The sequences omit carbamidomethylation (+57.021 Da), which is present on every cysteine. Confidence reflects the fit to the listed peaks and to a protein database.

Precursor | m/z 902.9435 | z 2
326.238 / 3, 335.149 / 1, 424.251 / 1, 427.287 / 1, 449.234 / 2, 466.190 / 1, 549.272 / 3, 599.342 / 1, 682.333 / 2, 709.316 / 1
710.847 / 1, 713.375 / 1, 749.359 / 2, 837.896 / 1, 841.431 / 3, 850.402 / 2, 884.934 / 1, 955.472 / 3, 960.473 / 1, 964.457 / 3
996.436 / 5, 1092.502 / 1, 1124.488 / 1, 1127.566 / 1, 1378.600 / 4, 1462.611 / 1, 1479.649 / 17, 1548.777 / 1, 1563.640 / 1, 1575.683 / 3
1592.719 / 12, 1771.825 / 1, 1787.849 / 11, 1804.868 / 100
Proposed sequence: IVITGDNQNTAETICR
How sure: almost certain, 99%
Modified residues: only the fixed ones; Elemental formula: C73H125N23O28S; Cleavages seen: 11 of 15; Species: Periconia digitata; Measured neutral mass: 1803.872 Da; Termini: one end was not made by the enzyme; Order taken from the database: I1-V2, G5-D6, T13-I14, C15-R16
Peaks accounted for: {"1804.868": "parent", "1479.649": "y13", "1592.719": "y14", "1378.600": "y12", "549.272": "y4", "964.457": "y8", "841.431": "b8", "1575.683": "y14-NH3", "326.238": "b3", "955.472": "b9", "850.402": "y7", "749.359": "y6", "427.287": "b4", "1127.566": "b11", "599.342": "b6", "713.375": "b7", "837.896": "y15-NH3^2+", "335.149": "y2", "1092.502": "y9", "1462.611": "y13-NH3"}

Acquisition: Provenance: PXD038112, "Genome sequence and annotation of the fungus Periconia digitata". Organism: Periconia digitata. Sample details: strain: Y3 (CNCM I-4278); material: mycelium. Protease: trypsin. Acquisition was done on timsTOF Pro.